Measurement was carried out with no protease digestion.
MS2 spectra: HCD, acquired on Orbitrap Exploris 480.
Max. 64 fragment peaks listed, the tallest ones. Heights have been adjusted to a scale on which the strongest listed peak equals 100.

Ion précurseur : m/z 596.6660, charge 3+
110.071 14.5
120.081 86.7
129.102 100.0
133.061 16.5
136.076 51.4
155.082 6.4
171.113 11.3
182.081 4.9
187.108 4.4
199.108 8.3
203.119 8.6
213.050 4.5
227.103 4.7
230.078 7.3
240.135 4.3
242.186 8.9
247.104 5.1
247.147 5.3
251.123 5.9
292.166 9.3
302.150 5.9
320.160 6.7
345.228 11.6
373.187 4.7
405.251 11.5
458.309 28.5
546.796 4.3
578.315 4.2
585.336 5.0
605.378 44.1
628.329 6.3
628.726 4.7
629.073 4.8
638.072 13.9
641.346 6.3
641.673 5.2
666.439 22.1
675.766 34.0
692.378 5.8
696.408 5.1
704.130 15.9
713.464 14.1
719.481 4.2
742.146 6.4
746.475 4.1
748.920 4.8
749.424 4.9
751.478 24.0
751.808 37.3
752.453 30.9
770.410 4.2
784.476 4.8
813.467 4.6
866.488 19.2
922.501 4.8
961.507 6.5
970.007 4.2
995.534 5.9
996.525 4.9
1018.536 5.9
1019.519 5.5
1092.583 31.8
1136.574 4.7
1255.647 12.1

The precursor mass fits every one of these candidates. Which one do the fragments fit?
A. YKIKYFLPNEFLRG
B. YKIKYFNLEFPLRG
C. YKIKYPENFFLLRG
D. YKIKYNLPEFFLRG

Final answer: C, YKIKYPENFFLLRG. Matched b and y ions stand at 10 for A, 10 for B, 16 for C and 10 for D.

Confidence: very strong, 98%
Peak identities:
120.08  F immonium
136.08  Y immonium
199.11  int. PE-CO
227.10  int. PE
242.19  int. KI
292.17  b2
345.23  y3
405.25  b3
458.31  y4
546.80  y9²⁺
605.38  y5
628.33  y10²⁺
692.38  y11²⁺
696.41  b5
748.92  y12²⁺
749.42  y12²⁺ isotope
752.45  y6
770.41  b12-NH3²⁺
866.49  y7
922.50  b7
995.53  y8
1018.54  b8-H2O
1019.52  b8-NH3
1092.58  y9
1255.65  y10